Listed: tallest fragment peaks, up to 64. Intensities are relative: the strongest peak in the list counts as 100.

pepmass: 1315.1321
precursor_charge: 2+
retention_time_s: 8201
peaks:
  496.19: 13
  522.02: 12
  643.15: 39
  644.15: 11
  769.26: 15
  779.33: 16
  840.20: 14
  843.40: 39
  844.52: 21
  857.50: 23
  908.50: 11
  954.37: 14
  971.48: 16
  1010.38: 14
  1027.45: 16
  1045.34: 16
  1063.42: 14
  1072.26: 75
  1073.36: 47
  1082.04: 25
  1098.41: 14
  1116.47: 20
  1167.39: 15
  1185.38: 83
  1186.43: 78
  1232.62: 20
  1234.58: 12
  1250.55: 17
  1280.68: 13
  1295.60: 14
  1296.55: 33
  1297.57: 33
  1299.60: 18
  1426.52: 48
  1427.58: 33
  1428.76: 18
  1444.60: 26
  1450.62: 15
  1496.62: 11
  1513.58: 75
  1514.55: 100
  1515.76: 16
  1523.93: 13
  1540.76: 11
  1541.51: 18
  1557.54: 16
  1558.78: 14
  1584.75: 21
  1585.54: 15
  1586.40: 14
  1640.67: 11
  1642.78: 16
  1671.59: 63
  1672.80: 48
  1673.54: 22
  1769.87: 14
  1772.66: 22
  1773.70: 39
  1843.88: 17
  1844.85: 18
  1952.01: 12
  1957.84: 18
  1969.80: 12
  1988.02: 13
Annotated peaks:
ion	m/z
y4	496.19
y5 +F	643.15
y7 +SI	843.40
y8 +Q	971.48
y9 +T	1072.26
y10 +L	1185.38
y12 +LQ	1426.52
y13 +S	1513.58
y14 +A	1584.75
y15 +S	1671.59
y16 +T	1772.66
y17 +A	1843.88
y18 +N	1957.84
b11	1045.34
b12 +A	1116.47
b15 +SLQ	1444.60
b16 +L	1557.54
y8-NH3	954.37
y10-H2O	1167.39
y13-NH3	1496.62
b8-NH3	769.26
b9-NH3	840.20
b11-H2O	1027.45
b12-H2O	1098.41
b17-H2O	1640.67
b20-NH3	1969.80
y7 iso1	844.52
y9 iso1	1073.36
y10 iso1	1186.43
y12 iso1	1427.58
y17 iso1	1844.85
Ranking:
  DANGINSNATSASLQLTQSIFDM[Oxidation]SK, confident, 99%
Modifications: oxidation on M23 | Formula: C108H177N31O43S | Monoisotopic mass: 2628.2337 Da | Backbone bonds with an ion: 13 of 24 | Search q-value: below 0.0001 | From protein: Outer membrane protein TolC (tolC, P02930) | Organism: Escherichia coli | Measured neutral mass: 2628.250 Da

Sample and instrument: Taxonomy: Escherichia coli. Recorded for this sample: material: cells. Protease used: trypsin. Instrument used: LTQ Orbitrap Elite. Fragmentation used: CID. MS2 resolution: low (0.5 m/z tolerance).